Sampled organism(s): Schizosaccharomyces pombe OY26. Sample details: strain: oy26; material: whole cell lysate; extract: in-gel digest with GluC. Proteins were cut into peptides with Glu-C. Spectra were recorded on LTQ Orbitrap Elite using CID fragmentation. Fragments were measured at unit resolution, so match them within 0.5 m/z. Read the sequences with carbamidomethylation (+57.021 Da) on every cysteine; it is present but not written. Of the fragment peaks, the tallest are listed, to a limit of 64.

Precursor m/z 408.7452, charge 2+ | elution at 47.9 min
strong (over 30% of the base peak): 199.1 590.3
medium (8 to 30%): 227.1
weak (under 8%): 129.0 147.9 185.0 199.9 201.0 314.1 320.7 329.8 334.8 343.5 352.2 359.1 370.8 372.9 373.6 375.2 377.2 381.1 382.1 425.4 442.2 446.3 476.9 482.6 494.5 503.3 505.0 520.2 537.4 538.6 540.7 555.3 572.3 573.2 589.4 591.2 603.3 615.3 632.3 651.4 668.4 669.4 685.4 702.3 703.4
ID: LISKINE (confidence 0.99)
PTMs: none
Cleavages seen: 5 of 6
Protein match: Mitochondrial import inner membrane translocase subunit tim13 (tim13, Q10481)
Organism: Schizosaccharomyces pombe
Measured neutral mass: 815.476 Da
Residues the ladder does not order: S3-K4
Peak labels: 147.9 [y1], 590.3 [y5], 703.4 [y6], 227.1 [b2], 442.2 [b4], 555.3 [b5], 669.4 [b6], 573.2 [y5-NH3], 199.1 [a2], 591.2 [y5 iso1]